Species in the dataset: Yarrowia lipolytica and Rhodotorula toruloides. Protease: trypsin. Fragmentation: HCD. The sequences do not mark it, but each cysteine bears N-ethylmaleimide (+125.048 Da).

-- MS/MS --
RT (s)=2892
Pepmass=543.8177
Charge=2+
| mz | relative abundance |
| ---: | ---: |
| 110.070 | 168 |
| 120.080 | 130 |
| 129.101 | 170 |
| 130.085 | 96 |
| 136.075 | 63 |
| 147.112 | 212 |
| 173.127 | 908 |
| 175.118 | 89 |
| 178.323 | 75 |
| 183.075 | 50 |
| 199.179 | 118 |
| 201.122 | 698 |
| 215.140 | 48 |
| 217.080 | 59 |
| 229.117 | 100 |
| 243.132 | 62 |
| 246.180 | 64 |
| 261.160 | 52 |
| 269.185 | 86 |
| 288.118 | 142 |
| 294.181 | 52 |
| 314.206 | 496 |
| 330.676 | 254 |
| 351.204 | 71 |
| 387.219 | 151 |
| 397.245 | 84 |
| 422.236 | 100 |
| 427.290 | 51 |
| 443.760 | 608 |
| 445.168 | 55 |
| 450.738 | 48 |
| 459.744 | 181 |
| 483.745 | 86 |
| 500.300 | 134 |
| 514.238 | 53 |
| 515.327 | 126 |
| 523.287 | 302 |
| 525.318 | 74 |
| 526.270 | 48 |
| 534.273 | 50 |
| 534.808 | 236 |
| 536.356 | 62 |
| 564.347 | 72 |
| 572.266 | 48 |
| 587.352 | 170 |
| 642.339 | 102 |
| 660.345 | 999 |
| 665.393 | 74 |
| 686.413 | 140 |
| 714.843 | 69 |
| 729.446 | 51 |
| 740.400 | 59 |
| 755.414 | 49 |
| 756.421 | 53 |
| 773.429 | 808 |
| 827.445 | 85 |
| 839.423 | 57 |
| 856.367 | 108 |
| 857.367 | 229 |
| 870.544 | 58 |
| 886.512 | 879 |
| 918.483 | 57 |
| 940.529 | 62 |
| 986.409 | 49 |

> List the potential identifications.
SLLIHTAGFK, confident, 99%

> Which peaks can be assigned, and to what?
110.070 imm H; 120.080 imm F; 129.101 y1-H2O+; 130.085 y1-NH3+; 147.112 y1+; 173.127 a2+; 201.122 b2+; 294.181 y2+; 314.206 b3+; 330.676 y6++; 351.204 y3+; 387.219 y7++; 422.236 y4+; 427.290 b4+; 443.760 y8++; 500.300 y9++; 523.287 y5+; 534.808 parent-H2O++; 536.356 a5+; 564.347 b5+; 642.339 y6-H2O+; 660.345 y6+; 665.393 b6+; 755.414 y7-H2O+; 773.429 y7+; 886.512 y8+; 940.529 b9+

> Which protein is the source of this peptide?
FGENESH: predicted gene_7.28 protein (FGENESH: predicted gene_7.28, A0A0K3CGU0, Rhodotorula toruloides), residues 565 to 574 (not unique: other genes encoding it, 1).

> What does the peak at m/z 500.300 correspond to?
m/z 500.300 represents y9++, namely the last 9 residues (LLIHTAGFK), charge 2+.

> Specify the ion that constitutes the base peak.
At m/z 660.345: y6+, corresponding to the last 6 residues (HTAGFK), charge 1+.

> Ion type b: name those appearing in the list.
b2, b3, b4, b5, b6 and b9.